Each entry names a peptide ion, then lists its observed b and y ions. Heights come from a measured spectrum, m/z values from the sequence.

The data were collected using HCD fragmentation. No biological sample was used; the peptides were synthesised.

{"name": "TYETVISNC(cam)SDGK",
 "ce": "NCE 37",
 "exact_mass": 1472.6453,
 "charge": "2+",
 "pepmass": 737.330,
 "peak_list": [[147.113, 80, "y1"], [204.134, 380, "y2"], [265.118, 870, "b2"], [319.161, 260, "y3"], [394.161, 290, "b3"], [406.193, 320, "y4"], [495.209, 80, "b4"], [566.224, 430, "y5"], [594.277, 10, "b5"], [680.267, 300, "y6"], [767.299, 1000, "y7"], [880.383, 700, "y8"], [979.451, 190, "y9"], [1080.499, 220, "y10"], [1209.542, 120, "y11"]]}

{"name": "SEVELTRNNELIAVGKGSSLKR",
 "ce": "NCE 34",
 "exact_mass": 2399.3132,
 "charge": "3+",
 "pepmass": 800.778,
 "peak_list": [[175.119, 380, "y1"], [217.082, 490, "b2"], [303.214, 40, "y2"], [316.150, 150, "b3"], [324.195, 20, "y6^2+"], [388.243, 90, "y7^2+"], [416.754, 200, "y8^2+"], [445.193, 110, "b4"], [465.238, 20, "b8^2+"], [466.288, 140, "y9^2+"], [501.806, 110, "y10^2+"], [503.330, 50, "y4"], [522.259, 50, "b9^2+"], [558.277, 50, "b5"], [558.348, 30, "y11^2+"], [586.781, 400, "b10^2+"], [590.362, 100, "y5"], [643.323, 110, "b11^2+"], [647.383, 660, "y6"], [775.478, 210, "y7"], [832.500, 1000, "y8"], [922.029, 40, "y17^2+"], [929.469, 50, "b8"], [931.568, 450, "y9"], [978.571, 90, "y18^2+"], [1002.605, 580, "y10"], [1043.092, 160, "y19^2+"], [1049.561, 30, "b20^2+"], [1092.627, 130, "y20^2+"], [1115.690, 200, "y11"], [1172.554, 480, "b10"], [1228.774, 40, "y12"], [1285.638, 390, "b11"], [1398.722, 80, "b12"], [1469.759, 100, "b13"], [1625.849, 20, "b15"]]}

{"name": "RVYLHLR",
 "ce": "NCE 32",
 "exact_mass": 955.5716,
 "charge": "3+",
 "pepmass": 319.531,
 "peak_list": [[175.119, 770, "y1"], [213.135, 290, "y3^2+"], [256.177, 700, "b2"], [288.203, 1000, "y2"], [419.240, 800, "b3"], [425.262, 810, "y3"], [532.324, 170, "b4"], [538.346, 150, "y4"]]}

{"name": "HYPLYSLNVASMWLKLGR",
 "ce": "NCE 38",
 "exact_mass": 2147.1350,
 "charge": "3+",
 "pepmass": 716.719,
 "peak_list": [[175.119, 556, "y1"], [232.140, 111, "y2"], [301.130, 1000, "b2"], [345.224, 133, "y3"], [473.319, 267, "y4"], [494.748, 44, "b8^2+"], [511.266, 133, "b4"], [586.404, 222, "y5"], [674.330, 156, "b5"], [761.362, 178, "b6"], [772.483, 333, "y6"], [874.446, 133, "b7"], [903.523, 156, "y7"], [988.489, 244, "b8"], [990.555, 422, "y8"], [1061.592, 556, "y9"], [1160.661, 156, "y10"], [1274.704, 200, "y11"], [1474.820, 111, "y13"]]}

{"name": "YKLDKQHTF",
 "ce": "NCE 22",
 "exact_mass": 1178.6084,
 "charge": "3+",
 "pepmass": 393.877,
 "peak_list": [[166.086, 280, "y1"], [260.642, 10, "b4^2+"], [266.629, 20, "y4^2+"], [267.134, 270, "y2"], [292.166, 170, "b2"], [324.689, 70, "b5^2+"], [330.677, 160, "y5^2+"], [404.193, 60, "y3"], [405.250, 40, "b3"], [444.732, 980, "y7^2+"], [457.248, 370, "b7^2+"], [507.772, 400, "b8^2+"], [508.780, 1000, "y8^2+"], [520.277, 120, "b4"], [532.251, 60, "y4"], [648.372, 30, "b5"], [660.346, 40, "y5"], [775.373, 60, "y6"], [888.457, 20, "y7"]]}

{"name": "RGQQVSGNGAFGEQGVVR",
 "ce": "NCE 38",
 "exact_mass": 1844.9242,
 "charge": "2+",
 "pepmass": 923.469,
 "peak_list": [[175.119, 1000, "y1"], [274.187, 70, "y2"], [342.188, 80, "b3"], [442.720, 200, "b9^2+"], [470.247, 90, "b4"], [558.336, 410, "y5"], [569.315, 120, "b5"], [713.369, 100, "b7"], [737.345, 90, "b15^2+"], [827.412, 80, "b8"], [884.433, 80, "b9"], [891.468, 260, "y8"], [955.470, 300, "b10"], [1019.527, 180, "y10"], [1102.539, 280, "b11"], [1190.591, 180, "y12"], [1277.623, 340, "y13"], [1288.603, 460, "b13"], [1376.692, 80, "y14"]]}

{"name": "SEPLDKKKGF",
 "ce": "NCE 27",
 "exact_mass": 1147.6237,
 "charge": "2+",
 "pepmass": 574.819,
 "peak_list": [[217.082, 90, "b2"], [314.135, 10, "b3"], [351.203, 30, "y3"], [463.769, 40, "b8^2+"], [466.782, 1000, "y8^2+"], [479.298, 20, "y4"], [492.280, 10, "b9^2+"], [607.393, 40, "y5"], [722.420, 50, "y6"], [835.504, 20, "y7"], [932.556, 200, "y8"]]}

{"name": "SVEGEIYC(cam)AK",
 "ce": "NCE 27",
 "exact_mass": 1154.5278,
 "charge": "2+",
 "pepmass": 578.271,
 "peak_list": [[147.113, 30, "y1"], [187.108, 600, "b2"], [218.150, 50, "y2"], [316.150, 90, "b3"], [327.668, 20, "y5^2+"], [373.172, 20, "b4"], [378.181, 180, "y3"], [485.221, 40, "y8^2+"], [502.214, 30, "b5"], [534.755, 10, "y9^2+"], [541.244, 430, "y4"], [654.328, 230, "y5"], [783.371, 90, "y6"], [840.392, 580, "y7"], [969.435, 1000, "y8"]]}

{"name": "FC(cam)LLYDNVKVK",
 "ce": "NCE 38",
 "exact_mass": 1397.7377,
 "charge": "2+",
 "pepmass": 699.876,
 "peak_list": [[147.113, 150, "y1"], [246.181, 130, "y2"], [308.106, 1000, "b2"], [374.276, 300, "y3"], [421.190, 250, "b3"], [473.345, 70, "y4"], [534.274, 20, "b4"], [577.289, 70, "b9^2+"], [587.388, 150, "y5"], [702.414, 130, "y6"], [865.478, 310, "y7"], [978.562, 250, "y8"], [1091.646, 140, "y9"]]}

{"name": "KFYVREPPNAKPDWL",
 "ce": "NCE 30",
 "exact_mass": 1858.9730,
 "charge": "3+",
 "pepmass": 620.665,
 "peak_list": [[132.102, 147, "y1"], [276.171, 107, "b2"], [318.181, 240, "y2"], [412.227, 93, "b6^2+"], [439.234, 27, "b3"], [460.753, 53, "b7^2+"], [519.274, 133, "y9^2+"], [530.261, 480, "y4"], [566.301, 80, "b9^2+"], [601.819, 120, "b10^2+"], [658.356, 93, "y5"], [661.846, 40, "y11^2+"], [665.867, 173, "b11^2+"], [711.380, 147, "y12^2+"], [714.393, 67, "b12^2+"], [729.393, 53, "y6"], [771.907, 280, "b13^2+"], [792.912, 934, "y13^2+"], [823.446, 93, "b6"], [843.436, 53, "y7"], [864.946, 93, "b14^2+"], [866.446, 1000, "y14^2+"], [940.489, 80, "y8"], [1037.542, 120, "y9"], [1202.632, 267, "b10"]]}

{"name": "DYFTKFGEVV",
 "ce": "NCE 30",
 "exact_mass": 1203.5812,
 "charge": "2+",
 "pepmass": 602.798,
 "peak_list": [[118.086, 530, "y1"], [217.155, 340, "y2"], [279.098, 810, "b2"], [426.166, 150, "b3"], [463.753, 50, "y8^2+"], [494.724, 20, "b8^2+"], [527.214, 130, "b4"], [550.287, 80, "y5"], [655.309, 30, "b5"], [678.382, 290, "y6"], [779.430, 700, "y7"], [802.377, 70, "b6"], [859.398, 40, "b7"], [926.498, 1000, "y8"], [988.441, 510, "b8"], [1087.510, 140, "b9"]]}